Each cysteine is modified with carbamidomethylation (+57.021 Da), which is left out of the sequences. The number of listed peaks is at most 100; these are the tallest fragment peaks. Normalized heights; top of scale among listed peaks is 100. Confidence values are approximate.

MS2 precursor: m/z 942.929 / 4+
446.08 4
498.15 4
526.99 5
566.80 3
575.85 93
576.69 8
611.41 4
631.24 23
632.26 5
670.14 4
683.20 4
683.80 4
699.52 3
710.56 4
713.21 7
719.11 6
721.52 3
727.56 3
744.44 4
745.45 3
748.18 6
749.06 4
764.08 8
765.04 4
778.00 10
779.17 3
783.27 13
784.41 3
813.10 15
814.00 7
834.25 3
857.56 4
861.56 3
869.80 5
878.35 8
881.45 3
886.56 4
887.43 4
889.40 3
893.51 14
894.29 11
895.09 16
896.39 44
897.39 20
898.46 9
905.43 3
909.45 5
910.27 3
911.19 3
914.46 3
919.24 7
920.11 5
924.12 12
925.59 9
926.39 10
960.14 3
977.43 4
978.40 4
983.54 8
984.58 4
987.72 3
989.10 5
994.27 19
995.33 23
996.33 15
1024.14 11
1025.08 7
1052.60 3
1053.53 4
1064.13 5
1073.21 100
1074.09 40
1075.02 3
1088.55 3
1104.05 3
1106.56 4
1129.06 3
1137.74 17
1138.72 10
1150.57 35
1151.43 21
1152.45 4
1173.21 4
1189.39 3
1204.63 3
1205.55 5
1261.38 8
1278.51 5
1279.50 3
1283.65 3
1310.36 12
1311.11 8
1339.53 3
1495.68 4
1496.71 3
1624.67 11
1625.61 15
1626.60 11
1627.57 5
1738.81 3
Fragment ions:
ion	m/z
y_8	886.56
y_9	1053.53
y_10	1150.57
y_10²⁺	575.85
y_12	1278.51
y_19²⁺	960.14
y_21²⁺	1073.21
y_22²⁺	1137.74
y_23²⁺	1173.21
b_8	881.45
b_9	994.27
b_14	1495.68
b_15	1624.67
b_26²⁺	1310.36
y_10-H3PO4	1052.60
y_22-H3PO4²⁺	1088.55
y_24-H3PO4²⁺	1205.55
b_8-H3PO4	783.27
b_9-H3PO4	896.39
b_11-H3PO4	1106.56
b_18-H3PO4²⁺	925.59
y_21-H3PO4²⁺ or y_20²⁺	1024.14
b_26-H3PO4²⁺ or b_12	1261.38
b_8-H3PO4 iso1	784.41
b_9-H3PO4 iso1	897.39
y_10 iso1	1151.43
y_12 iso1	1279.50
b_14 iso1	1496.71
Top hit: EGS[Phospho]LGDELLPLGYAEPEPQEGASAGAPS[Phospho]PTLELASR
Certainty: 0.85
Other candidates: EGS[Phospho]LGDELLPLGYAEPEPQEGASAGAPSPT[Phospho]LELASR (confidence 0.05)
Mods: phosphorylation on S3 and phosphorylation on S28 | Formula: C156H248N40O64P2 | Cleavages seen: 10 of 35 | Protein: BTB/POZ domain-containing protein KCTD12 (Kctd12, Q6WVG3) | Position in protein: 151-186 | Protein's organism: Mus musculus | Observed mass: 3767.687 Da | Residues the ladder does not order: E1-L8, P10-Y13, P16-E17, P18-A24, G25-A26, P29-R36

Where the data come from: The biological source of the sample is Mus musculus. Enzymatic digestion was performed using trypsin. Note that the data were acquired on LTQ Orbitrap Elite with CID fragmentation. MS2 resolution: low (0.5 m/z tolerance).